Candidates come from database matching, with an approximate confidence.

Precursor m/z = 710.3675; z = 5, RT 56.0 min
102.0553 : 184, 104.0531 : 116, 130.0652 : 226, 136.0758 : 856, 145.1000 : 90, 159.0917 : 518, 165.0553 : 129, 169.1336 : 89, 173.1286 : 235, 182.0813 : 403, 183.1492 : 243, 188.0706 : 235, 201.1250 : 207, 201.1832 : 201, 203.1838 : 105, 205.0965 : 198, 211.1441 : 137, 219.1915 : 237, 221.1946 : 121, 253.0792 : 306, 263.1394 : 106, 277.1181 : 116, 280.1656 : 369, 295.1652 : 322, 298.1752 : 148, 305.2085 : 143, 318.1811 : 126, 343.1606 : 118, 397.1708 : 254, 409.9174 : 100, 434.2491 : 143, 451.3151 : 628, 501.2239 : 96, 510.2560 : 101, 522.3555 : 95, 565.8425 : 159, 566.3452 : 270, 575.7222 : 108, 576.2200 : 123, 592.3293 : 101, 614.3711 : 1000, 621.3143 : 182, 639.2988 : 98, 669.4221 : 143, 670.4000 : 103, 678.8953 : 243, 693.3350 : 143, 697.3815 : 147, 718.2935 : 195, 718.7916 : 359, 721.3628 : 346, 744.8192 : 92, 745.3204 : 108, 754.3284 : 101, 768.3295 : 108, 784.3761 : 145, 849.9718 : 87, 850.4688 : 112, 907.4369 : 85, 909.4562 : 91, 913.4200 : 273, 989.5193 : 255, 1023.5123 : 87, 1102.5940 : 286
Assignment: [+304.2054]-SDNYEFETLFDALDNIEPPTRPLDK[+304.2054], probable
PTMs: an iTRAQ 8-plex tag on the N-terminus and an iTRAQ 8-plex tag on K25
Chemical formula: C145[13C]14H243N37[15N]2O52
Calculated mass: 3546.7980 Da
Bond coverage: 9 of 24
Taxon: Penaeus vannamei
Neutral mass: 3546.801 Da
Labelled peaks: E immonium 102.06 | Y immonium 136.08 | int LDN 343.16 | y8+++ 409.92 | y1 451.32 | y7++ 565.84 | y2 566.35 | y8++ 614.37 | b3 621.31 | y9++ 678.90 | b4 784.38 | y12++ 849.97 | y12++ isotope 850.47 | b5 913.42

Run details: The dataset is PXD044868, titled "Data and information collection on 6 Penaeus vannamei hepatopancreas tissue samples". Species sampled: Penaeus vannamei. Conditions of this sample: material: hepatopancreas; treatment: white spot syndrome virus infection; time: 12 h post infection. Enzyme used for proteolysis: trypsin. What were the spectra measured on? Q Exactive HF.